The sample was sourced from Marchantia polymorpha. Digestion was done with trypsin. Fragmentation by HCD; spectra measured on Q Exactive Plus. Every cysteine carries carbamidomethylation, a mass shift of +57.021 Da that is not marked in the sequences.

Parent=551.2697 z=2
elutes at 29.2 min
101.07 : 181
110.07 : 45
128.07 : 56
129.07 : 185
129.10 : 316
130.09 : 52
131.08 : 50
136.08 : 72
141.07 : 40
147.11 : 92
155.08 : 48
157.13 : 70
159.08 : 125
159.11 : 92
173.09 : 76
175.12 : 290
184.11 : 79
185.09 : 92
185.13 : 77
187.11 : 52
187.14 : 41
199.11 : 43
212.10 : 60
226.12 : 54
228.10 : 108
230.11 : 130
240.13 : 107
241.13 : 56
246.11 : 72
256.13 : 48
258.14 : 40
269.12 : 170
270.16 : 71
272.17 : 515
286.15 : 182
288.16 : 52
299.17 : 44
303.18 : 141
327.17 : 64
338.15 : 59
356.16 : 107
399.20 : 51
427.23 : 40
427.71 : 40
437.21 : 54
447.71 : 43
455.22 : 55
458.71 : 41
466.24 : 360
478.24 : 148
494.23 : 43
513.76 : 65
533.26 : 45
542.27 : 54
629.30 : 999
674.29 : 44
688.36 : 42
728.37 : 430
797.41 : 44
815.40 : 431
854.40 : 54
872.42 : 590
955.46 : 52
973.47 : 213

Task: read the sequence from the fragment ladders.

For precursor m/z 551.2697 and charge 2+: neutral mass 1100.525 Da.

y-ion series, C-terminus onward, starting at 19.018 (water plus a proton):
y1 175.12: +156.10 = R
y2 303.18: +128.06 = Q
y3 466.24: +163.06 = Y
y4 629.30: +163.06 = Y
y5 728.37: +99.07 = V
y6 815.40: +87.03 = S
y7 872.42: +57.02 = G
y8 973.47: +101.05 = T
Taking the last y ion from MH+ leaves 128.06 = a mass that would fit Q, or A + G

From a start of one proton (1.007), the b ions read from the N-terminal end:
b? 129.07: +128.06 = a mass that would fit Q, or A + G
b? 230.11: +101.04 = T

So far the sequence reads [128.06 Da]TGSVYYQR, with masses in place of the unread parts.

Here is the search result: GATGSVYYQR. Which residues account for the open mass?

128.06 = GA (calculated 128.059)
Calculated mass 1100.525 Da; observed 1100.525 Da.

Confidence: firm
Identified fragments:
  629.30 y4
  872.42 y7
  815.40 y6
  728.37 y5
  466.24 y3
  175.12 y1
  973.47 y8
  129.07 b2
  286.15 y2-NH3
  101.07 a2
  269.12 b4-H2O
  478.24 y8-H2O++
  303.18 y2
  230.11 b3
  159.08 internal-TG
  228.10 internal-TGS-H2O
  356.16 b5-H2O
  159.11 internal-SV-CO
  173.09 internal-AT
  136.08 imm. Y
  246.11 internal-TGS
  513.76 y9-H2O++
  212.10 b3-H2O
  455.22 b6-H2O
  542.27 prec-H2O++
  187.11 internal-SV
  955.46 y8-H2O
  399.20 y6-H2O++
  131.08 internal-TG-CO
  155.08 internal-AT-H2O
  427.71 y7-H2O++
  141.07 internal-TG-H2O